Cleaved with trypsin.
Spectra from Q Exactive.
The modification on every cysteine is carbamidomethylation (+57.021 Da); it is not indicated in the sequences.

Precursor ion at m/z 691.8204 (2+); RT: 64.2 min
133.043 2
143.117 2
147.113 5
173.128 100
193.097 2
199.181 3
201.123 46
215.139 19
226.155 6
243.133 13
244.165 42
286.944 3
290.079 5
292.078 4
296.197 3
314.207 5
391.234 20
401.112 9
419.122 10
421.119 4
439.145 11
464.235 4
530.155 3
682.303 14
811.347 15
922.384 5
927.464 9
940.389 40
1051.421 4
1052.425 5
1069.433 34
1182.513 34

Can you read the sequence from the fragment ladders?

The neutral mass of the precursor (m/z 691.8204, 2+) is 1381.626 Da.

y series | from C-terminus | start H2O + H+ (19.018):
y1 147.113: +128.095 = K
y2 244.165: +97.052 = P
y3 391.234: +147.069 = F
y5 682.303: +291.069 = tentatively C(+57.02) + M, order unknown
y6 811.347: +129.044 = E
y7 940.389: +129.042 = E
y8 1069.433: +129.044 = E
y9 1182.513: +113.080 = L/I
Difference between MH+ and the last y ion: 200.12 = tentatively L/I + S, or T + V, order unknown

The b ladder begins at 1.007 (a proton) and is read from the N-terminus:
b2 201.123: +200.116 = tentatively L/I + S, or T + V, order unknown
b3 314.207: +113.084 = L/I

Putting the steps together: [200.116]LEEE[291.069]FPK. This is not a full sequence. Any L could be I.

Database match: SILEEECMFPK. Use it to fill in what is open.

200.116 = SI (calculated 200.116)
291.069 = C[Carbamidomethyl]M (calculated 291.071)
Total: 1381.626 Da calculated, 1381.626 Da from the precursor.

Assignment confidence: 99%
Marked peaks: y1 147.113, y2 244.165, y3 391.234, y5 682.303, y6 811.347, y7 940.389, y8 1069.433, y9 1182.513, b2 201.123, b3 314.207, y2-H2O 226.155, y7-H2O 922.384, y8-H2O 1051.421, b3-H2O 296.197, a2 173.128, LE-CO internal 215.139, LE internal 243.133, EC internal 290.079, CM internal 292.078, EEC-H2O internal 401.112, EEC internal 419.122, ECM internal 421.119, CMF internal 439.145, imm C(cam) 133.043, y8-H2O+i 1052.425